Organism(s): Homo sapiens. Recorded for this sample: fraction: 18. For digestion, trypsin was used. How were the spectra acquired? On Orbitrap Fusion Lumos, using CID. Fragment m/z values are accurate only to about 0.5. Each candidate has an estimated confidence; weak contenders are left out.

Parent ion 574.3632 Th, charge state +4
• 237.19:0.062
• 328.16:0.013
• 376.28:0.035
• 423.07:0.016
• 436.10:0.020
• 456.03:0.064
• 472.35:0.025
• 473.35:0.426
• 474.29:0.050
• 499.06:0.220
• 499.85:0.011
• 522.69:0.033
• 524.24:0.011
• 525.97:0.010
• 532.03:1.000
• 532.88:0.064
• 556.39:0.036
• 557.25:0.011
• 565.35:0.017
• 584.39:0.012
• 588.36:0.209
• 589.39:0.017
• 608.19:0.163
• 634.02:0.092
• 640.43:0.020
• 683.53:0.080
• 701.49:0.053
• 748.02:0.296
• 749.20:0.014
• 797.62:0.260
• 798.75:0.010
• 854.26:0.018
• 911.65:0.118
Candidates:
* (tmt)-K(tmt)AVIPEAVVEVLDPK(tmt) - 95%
Mods: a TMT 6/10/11-plex tag on the N-terminus, a TMT 6/10/11-plex tag on K1 and a TMT 6/10/11-plex tag on K15; Calculated mass: 2293.4230 Da; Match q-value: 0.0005; Species: Homo sapiens; Measured neutral mass: 2293.424 Da
Fragment matches: 376.28 (y1 +K(tmt)), 473.35 (y2 +P), 237.19 (y2²⁺), 588.36 (y3 +D), 701.49 (y4 +L), 436.10 (b4²⁺), 634.02 (b8²⁺), 748.02 (b10²⁺ +VE), 797.62 (b11²⁺ +V), 683.53 (b9²⁺ or y4-H2O), 911.65 (b13²⁺ or y6-H2O), 474.29 (y2 13C), 589.39 (y3 13C)